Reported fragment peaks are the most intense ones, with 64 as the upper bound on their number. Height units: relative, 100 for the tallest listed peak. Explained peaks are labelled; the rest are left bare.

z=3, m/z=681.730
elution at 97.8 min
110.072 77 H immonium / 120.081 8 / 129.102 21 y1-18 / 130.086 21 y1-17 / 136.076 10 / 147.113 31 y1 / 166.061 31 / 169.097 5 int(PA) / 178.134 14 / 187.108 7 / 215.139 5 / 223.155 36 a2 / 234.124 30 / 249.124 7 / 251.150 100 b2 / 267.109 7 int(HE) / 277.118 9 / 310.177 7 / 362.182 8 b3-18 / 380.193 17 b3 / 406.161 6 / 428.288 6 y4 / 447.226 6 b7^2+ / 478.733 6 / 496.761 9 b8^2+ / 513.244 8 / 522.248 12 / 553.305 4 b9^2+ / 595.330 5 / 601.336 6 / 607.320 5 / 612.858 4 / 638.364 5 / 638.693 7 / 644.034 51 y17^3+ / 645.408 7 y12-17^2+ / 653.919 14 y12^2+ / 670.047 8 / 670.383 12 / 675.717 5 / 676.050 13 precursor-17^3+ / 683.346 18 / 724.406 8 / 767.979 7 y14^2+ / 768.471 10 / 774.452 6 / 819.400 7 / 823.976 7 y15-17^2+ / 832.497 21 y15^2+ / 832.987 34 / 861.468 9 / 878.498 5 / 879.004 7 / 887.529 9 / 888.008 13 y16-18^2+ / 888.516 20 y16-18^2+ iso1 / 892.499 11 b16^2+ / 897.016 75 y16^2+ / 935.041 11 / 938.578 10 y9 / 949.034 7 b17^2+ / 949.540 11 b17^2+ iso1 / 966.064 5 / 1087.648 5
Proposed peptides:
#1 LHEEIDRVIGPSRIPAIK, 99%
Modifications: none
Monoisotopic mass: 2042.1637 Da
Share of listed intensity explained: 64%
Backbone bonds with an ion: 11 of 17
Protein match: Cytochrome P450 2E1 (CYP2E1, P05181)
Taxon: Homo sapiens
Order taken from the database: I5-D6, G10-I14, P15-A16

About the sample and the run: In terms of species, the sample is from Homo sapiens. Conditions of this sample: method: Q Exactive, LC-MS/MS. The digest was prepared with trypsin. The data were collected using HCD fragmentation.